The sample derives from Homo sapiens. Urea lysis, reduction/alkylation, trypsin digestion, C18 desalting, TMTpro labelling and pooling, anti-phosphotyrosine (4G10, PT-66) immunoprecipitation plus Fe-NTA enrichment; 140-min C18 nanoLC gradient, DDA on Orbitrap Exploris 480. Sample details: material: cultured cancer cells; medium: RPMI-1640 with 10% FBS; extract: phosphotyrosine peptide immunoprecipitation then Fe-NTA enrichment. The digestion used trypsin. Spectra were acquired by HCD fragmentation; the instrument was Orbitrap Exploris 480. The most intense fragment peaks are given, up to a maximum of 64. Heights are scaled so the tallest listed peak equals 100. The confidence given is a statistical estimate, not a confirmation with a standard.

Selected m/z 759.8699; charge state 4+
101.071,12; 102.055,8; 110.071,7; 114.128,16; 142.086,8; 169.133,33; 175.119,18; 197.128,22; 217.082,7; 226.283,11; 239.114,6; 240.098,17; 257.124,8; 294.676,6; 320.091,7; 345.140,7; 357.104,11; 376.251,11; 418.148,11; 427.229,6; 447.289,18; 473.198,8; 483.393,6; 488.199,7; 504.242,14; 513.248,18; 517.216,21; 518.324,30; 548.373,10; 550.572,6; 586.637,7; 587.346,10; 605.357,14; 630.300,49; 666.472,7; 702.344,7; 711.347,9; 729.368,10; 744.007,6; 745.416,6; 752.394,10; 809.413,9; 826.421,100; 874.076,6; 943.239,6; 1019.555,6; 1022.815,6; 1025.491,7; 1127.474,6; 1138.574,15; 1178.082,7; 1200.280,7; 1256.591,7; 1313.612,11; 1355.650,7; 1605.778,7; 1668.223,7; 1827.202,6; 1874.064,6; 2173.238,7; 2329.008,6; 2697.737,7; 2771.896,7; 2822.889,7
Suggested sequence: [+304.2071]-AAASM[+15.9949]GDTLSEQQLGDSDIPVIVY[+79.9663]R [99%]
PTMs: a TMTpro tag on the N-terminus, oxidation on M5 and phosphorylation on Y24 | Precursor mass error: +0.7 ppm | Bonds covered: 16 of 24 | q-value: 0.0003
Annotated peaks: y6 826.421 | y4 630.300 | internal PV-CO 169.133 | b3 518.324 | internal PV 197.128 | y3 517.216 | y1 175.119 | b2 447.289 | b9 1138.574 | b4 605.357 | Q immonium 101.071 | y2 418.148 | y11 1313.612 | b1 376.251 | y5 729.368 | b5 752.394 | b4-H2O 587.346 | b6 809.413 | internal QQ 257.124 | E immonium 102.055 | internal SEQQ 473.198 | internal DT 217.082 | internal SEQ 345.140 | internal M[+15.9949]GD 320.091 | b8 1025.491 | y10 1256.591 | b6-CH4SO 745.416 | internal QQLG 427.229